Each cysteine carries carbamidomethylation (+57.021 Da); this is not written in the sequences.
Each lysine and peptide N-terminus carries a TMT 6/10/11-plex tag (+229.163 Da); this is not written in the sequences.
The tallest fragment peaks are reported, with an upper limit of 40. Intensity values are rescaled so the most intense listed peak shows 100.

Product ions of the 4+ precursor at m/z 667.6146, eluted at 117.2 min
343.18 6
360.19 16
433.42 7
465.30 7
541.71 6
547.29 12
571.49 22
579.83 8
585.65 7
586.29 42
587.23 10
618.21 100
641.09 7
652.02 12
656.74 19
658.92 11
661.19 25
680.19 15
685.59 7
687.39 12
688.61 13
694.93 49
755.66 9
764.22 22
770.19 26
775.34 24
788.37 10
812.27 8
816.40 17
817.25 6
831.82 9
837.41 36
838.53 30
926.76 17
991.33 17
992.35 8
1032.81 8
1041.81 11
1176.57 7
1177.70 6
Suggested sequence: DLKNPDRVLIGGDETPEGQR
Posterior probability: 99%
Formula: C108[13C]8H193N31[15N]2O38; Calculated mass: 2666.4393 Da; Error: -3.8 ppm; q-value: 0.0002; Protein's organism: Rattus norvegicus; Observed mass: 2666.429 Da; Order not fixed by the main ion series: L2-N4, P5-D6, R7-I10, G11-D13, P16-E17, G18-R20
Interpreted peaks:
343.18 6 y3-NH3
360.19 16 y3
433.42 7 n/a
465.30 7 b4²⁺
541.71 6 n/a
547.29 12 n/a
571.49 22 b6²⁺ or y11-NH3²⁺
579.83 8 y11²⁺ or b12³⁺
585.65 7 n/a
586.29 42 y5
587.23 10 y5 isotope
618.21 100 b13³⁺
641.09 7 n/a
652.02 12 n/a
656.74 19 n/a
658.92 11 n/a
661.19 25 b14³⁺
680.19 15 n/a
685.59 7 n/a
687.39 12 y6
688.61 13 n/a
694.93 49 b15³⁺
755.66 9 n/a
764.22 22 y14²⁺
770.19 26 b17³⁺
775.34 24 y19³⁺
788.37 10 n/a
812.27 8 b10²⁺
816.40 17 y7
817.25 6 y7 isotope
831.82 9 n/a
837.41 36 n/a
838.53 30 n/a
926.76 17 b13²⁺
991.33 17 b14²⁺
992.35 8 n/a
1032.81 8 b15-H2O²⁺
1041.81 11 b15²⁺
1176.57 7 n/a
1177.70 6 n/a

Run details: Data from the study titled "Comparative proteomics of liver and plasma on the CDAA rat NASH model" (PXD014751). Sample: Rattus norvegicus. enzyme=trypsin. The peptide ions were fragmented by CID; the mass spectrometer was Orbitrap Fusion Lumos. The fragment scans are low resolution (about ±0.5 m/z).